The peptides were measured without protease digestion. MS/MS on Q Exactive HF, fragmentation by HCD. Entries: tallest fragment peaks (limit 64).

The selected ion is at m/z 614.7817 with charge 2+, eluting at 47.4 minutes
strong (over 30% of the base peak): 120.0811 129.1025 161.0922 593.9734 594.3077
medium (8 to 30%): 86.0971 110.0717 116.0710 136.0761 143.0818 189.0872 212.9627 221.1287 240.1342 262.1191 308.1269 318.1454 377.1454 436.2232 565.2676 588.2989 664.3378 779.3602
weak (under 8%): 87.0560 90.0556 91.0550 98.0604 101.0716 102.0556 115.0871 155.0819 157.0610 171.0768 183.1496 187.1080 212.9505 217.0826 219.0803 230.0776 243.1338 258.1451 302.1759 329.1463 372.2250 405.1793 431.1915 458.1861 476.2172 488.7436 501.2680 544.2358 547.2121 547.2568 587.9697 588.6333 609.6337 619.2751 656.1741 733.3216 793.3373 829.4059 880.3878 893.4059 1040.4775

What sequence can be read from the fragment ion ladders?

Given a precursor m/z of 614.7817 and a charge of 2+, the neutral mass equals 1227.549 Da.

y series, C-terminal end first, starting from the mass of water plus a proton (19.018):
y1 90.0556: +71.0378 = A
y2 161.0922: +71.0366 = A
y3 308.1269: +147.0347 = M(+15.99)
y4 436.2232: +128.0963 = K
y5 565.2676: +129.0444 = E
y6 664.3378: +99.0702 = V
y7 779.3602: +115.0224 = D
y8 893.4059: +114.0457 = N
y9 1040.4775: +147.0716 = F
How far from the last y ion to MH+? 188.08 = a gap consistent with G + M, or S + T

From the N-terminus, the b series, with one proton (1.007) as its origin:
b2 189.0872: +188.0799 = a gap consistent with G + M, or S + T
b? 793.3373: +604.2501 = residues left unassigned

Sequence with mass gaps: {188.0799}FNDVEKM[Oxidation]AA.

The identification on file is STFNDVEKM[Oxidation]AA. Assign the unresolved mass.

ST weighs 188.080, for the gap of 188.0799.
The whole peptide comes to 1227.544 Da, against 1227.549 measured.

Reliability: 99%
Annotated peaks: 87.0560 N immonium; 90.0556 y1; 102.0556 E immonium; 120.0811 F immonium; 143.0818 y2-H2O; 161.0922 y2; 171.0768 b2-H2O; 189.0872 b2; 308.1269 y3; 318.1454 b3-H2O; 329.1463 int NDV; 372.2250 y4-CH4SO; 377.1454 int FND; 405.1793 int EKM[Oxidation]; 436.2232 y4; 458.1861 int NDVE; 476.2172 int FNDV; 501.2680 y5-CH4SO; 547.2121 b5-H2O; 547.2568 y5-H2O; 565.2676 y5; 664.3378 y6; 779.3602 y7; 793.3373 b7; 829.4059 y8-CH4SO; 893.4059 y8; 1040.4775 y9